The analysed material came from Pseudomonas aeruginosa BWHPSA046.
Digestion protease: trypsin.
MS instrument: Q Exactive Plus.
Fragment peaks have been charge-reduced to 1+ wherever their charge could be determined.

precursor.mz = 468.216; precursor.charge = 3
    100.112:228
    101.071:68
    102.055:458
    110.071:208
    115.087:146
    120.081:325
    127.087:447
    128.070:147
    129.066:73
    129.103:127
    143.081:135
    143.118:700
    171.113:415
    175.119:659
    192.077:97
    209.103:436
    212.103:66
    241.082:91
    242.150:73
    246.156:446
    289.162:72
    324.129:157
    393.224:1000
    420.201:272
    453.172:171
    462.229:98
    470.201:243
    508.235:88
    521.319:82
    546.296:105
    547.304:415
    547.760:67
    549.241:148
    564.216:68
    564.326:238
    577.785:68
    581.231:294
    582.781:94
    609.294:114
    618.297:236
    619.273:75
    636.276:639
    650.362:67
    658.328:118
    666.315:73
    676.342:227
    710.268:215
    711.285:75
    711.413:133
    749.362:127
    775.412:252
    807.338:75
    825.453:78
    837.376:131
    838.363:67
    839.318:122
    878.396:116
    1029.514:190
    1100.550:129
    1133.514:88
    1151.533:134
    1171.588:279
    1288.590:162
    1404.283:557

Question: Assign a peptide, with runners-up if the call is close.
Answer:
1. AHDEQEEK[+43.0058]FAR, probability 90%

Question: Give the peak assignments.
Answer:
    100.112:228 [?]
    101.071:68 [Imm-Q]
    102.055:458 [Imm-E]
    110.071:208 [Imm-H]
    115.087:146 [?]
    120.081:325 [Imm-F]
    127.087:447 [?]
    128.070:147 [?]
    129.066:73 [?]
    129.103:127 [?]
    143.081:135 [?]
    143.118:700 [?]
    171.113:415 [?]
    175.119:659 [y(1)+]
    192.077:97 [?]
    209.103:436 [b(2)+]
    212.103:66 [?]
    241.082:91 [?]
    242.150:73 [?]
    246.156:446 [y(2)+]
    289.162:72 [?]
    324.129:157 [b(3)+]
    393.224:1000 [y(3)+]
    420.201:272 [?]
    453.172:171 [b(4)+]
    462.229:98 [?]
    470.201:243 [?]
    508.235:88 [?]
    521.319:82 [?]
    546.296:105 [?]
    547.304:415 [?]
    547.760:67 [?]
    549.241:148 [?]
    564.216:68 [?]
    564.326:238 [y(4)+]
    577.785:68 [?]
    581.231:294 [b(5)+]
    582.781:94 [?]
    609.294:114 [?]
    618.297:236 [?]
    619.273:75 [?]
    636.276:639 [?]
    650.362:67 [?]
    658.328:118 [?]
    666.315:73 [?]
    676.342:227 [y(5)-NH3+]
    710.268:215 [b(6)+]
    711.285:75 [?]
    711.413:133 [?]
    749.362:127 [?]
    775.412:252 [?]
    807.338:75 [?]
    825.453:78 [?]
    837.376:131 [?]
    838.363:67 [?]
    839.318:122 [b(7)+]
    878.396:116 [?]
    1029.514:190 [?]
    1100.550:129 [?]
    1133.514:88 [?]
    1151.533:134 [?]
    1171.588:279 [?]
    1288.590:162 [?]
    1404.283:557 [?]

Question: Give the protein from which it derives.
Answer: Acyl-CoA dehydrogenase AidB (aidB_1, A0A0C7D1B6), residues 370 to 380 (not unique: other genes encoding it, 7).